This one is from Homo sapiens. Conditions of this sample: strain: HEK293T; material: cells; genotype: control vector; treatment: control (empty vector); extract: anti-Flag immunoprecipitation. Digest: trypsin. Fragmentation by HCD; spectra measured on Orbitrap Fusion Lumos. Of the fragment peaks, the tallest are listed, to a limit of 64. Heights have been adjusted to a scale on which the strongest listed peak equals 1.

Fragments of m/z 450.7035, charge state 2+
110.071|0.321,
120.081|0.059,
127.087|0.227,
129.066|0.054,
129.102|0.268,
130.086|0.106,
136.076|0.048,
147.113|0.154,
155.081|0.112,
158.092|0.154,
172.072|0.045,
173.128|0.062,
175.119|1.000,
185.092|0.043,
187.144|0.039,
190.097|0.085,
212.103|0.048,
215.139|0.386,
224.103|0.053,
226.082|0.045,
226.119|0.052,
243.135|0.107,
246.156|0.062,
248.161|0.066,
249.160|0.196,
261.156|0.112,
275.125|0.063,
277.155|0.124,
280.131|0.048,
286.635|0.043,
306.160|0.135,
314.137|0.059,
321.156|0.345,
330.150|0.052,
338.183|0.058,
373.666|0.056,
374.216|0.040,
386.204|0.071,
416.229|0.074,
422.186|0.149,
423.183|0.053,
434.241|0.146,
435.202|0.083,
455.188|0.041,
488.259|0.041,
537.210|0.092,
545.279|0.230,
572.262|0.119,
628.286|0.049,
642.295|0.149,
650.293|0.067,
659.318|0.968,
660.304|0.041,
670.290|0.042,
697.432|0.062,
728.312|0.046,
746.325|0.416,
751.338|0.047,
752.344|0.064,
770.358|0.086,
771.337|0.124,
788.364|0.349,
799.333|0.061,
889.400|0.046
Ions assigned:
175.119: y1
306.160: y2
435.202: y3
572.262: y4
286.635: y4++
330.150: y5++
746.325: y6
373.666: y6++
155.081: b2
158.092: y1-NH3
728.312: y6-H2O
224.103: b3-H2O
127.087: a2
110.071: immonium H
Shortlist:
- GPSSHEMR: very high, 99%
Mods: none | Molecular formula: C35H57N13O13S | Calculated mass: 899.3919 Da | Bonds covered: 6 of 7 | From protein: Cleavage stimulation factor subunit 2 tau variant (CSTF2T, Q9H0L4) | Neutral mass: 899.392 Da | Residues whose order the peaks leave open: G1-P2
Probably mixed in: LENGNQAR [z=2] - b2 243.135, y2 246.156, y3 374.216, y4 488.259, y5 545.279, y6 659.318, y7 788.364